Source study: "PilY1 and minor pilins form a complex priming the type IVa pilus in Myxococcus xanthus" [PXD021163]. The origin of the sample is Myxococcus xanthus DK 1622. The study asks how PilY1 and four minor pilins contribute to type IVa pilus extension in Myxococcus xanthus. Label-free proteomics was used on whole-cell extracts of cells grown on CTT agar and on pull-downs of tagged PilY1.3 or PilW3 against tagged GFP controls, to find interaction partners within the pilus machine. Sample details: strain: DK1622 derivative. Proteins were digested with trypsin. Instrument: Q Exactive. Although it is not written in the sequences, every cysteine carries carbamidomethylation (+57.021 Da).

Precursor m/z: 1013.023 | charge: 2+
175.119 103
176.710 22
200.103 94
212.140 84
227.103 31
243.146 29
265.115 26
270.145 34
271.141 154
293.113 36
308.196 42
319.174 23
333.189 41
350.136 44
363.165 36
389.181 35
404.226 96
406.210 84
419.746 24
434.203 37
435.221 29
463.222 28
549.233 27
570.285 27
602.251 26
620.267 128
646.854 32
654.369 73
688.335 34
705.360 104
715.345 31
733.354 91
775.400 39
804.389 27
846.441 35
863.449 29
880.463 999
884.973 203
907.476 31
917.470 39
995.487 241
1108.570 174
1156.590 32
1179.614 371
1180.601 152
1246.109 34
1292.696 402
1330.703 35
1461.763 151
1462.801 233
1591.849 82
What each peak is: 175.119: y1 +R | 333.189: y3 +SA | 404.226: y4 +A | 654.369: y6 +HL | 880.463: y8 +PE | 995.487: y9 +D | 1108.570: y10 +L | 1179.614: y11 +A | 1292.696: y12 +L | 646.854: y12^2 | 1462.801: y14 +GI | 1591.849: y15 +E | 200.103: b3 +AAG | 271.141: b4 +A | 434.203: b5 +Y | 620.267: b7 +EG | 733.354: b8 +I | 846.441: b9 +L | 917.470: b10 +A | 602.251: b7-H2O | 715.345: b8-H2O | 243.146: a4 | 406.210: a5 | 705.360: a8 | 227.103: internal PE | 293.113: internal YE | 350.136: internal YEG | 363.165: internal AGAY | 463.222: internal YEGI
Likeliest peptide: AAGAYEGILALDPEHLASAR
Est. probability: 99%
Could also be: none close
Mods: none
Molecular formula: C89H141N25O29
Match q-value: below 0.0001
Source protein: Adventurous gliding motility protein AgmK (agmK, Q1D2V1)
Location: 2185-2204
Species: Myxococcus xanthus
Order not fixed by the main ion series: A1-G3, P13-E14, H15-L16, S18-A19